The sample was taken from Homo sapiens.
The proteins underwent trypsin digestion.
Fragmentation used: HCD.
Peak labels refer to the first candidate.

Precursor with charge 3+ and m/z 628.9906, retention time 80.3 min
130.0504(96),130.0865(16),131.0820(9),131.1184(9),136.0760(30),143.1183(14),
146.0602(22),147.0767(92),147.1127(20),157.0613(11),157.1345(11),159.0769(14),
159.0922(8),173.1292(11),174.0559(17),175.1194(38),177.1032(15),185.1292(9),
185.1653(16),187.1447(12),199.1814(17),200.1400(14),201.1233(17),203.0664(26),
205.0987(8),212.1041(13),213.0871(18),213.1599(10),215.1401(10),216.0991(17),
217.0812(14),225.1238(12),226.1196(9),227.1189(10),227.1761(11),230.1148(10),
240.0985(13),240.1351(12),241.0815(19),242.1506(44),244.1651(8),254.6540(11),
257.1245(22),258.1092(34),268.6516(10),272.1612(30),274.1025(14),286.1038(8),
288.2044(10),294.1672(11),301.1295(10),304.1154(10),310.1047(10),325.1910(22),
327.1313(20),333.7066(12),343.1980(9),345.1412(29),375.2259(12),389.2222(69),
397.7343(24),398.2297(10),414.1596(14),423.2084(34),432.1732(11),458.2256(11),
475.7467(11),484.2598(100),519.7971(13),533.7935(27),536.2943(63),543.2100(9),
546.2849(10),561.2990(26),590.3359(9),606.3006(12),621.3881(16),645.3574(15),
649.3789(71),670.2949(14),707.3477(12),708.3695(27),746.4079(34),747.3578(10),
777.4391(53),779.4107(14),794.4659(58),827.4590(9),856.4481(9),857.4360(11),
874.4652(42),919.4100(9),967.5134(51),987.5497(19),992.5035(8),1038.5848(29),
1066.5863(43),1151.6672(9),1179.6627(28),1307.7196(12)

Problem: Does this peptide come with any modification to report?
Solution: Yes (oxidation to kynurenine on W7).

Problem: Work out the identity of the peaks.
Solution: 147.0767 y(1) +Q | 294.1672 b(2) +RH | 423.2084 b(3) +E | 536.2943 b(4) +I | 268.6516 b(4) 2+ | 649.3789 b(5) +L | 325.1910 b(5) 2+ | 777.4391 b(6) +Q | 389.2222 b(6) 2+ | 967.5134 b(7) +W[Trp->Kynurenin] | 484.2598 b(7) 2+ | 1066.5863 b(8) +V | 533.7935 b(8) 2+ | 1179.6627 b(9) +L | 590.3359 b(9) 2+ | 1307.7196 b(10) +Q | 130.0504 y(1)-NH3 | 257.1245 y(2)-H2O | 258.1092 y(2)-NH3 | 345.1412 y(3)-NH3 | 475.7467 b(7)-NH3 2+ | 645.3574 b(10)-H2O 2+ | 621.3881 a(5) | 1038.5848 a(8) | 1151.6672 a(9) | 185.1653 int VL-CO | 199.1814 int IL-CO | 203.0664 int DS | 212.1041 int QT-H2O | 213.1599 int VL | 216.0991 int SQ | 217.0812 int TD | 227.1761 int IL | 230.1148 int QT | 242.1506 int LQ | 286.1038 int TDS-H2O | 304.1154 int TDS | 343.1980 int LQT | 432.1732 int QTDS | 458.2256 int LQTD | 159.0922 immonium W

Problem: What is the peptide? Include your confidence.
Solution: RHEILQW[Trp->Kynurenin]VLQTDSQQ (90%)

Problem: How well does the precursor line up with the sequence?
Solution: +0.5 ppm, based on a calculated m/z of 628.9903.

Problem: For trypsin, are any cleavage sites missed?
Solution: Missed cleavage count: 1; located after R1.

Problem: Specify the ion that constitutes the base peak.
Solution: The annotation at m/z 484.2598 is b(7) 2+, which stands for the first 7 residues (RHEILQW), charge 2+.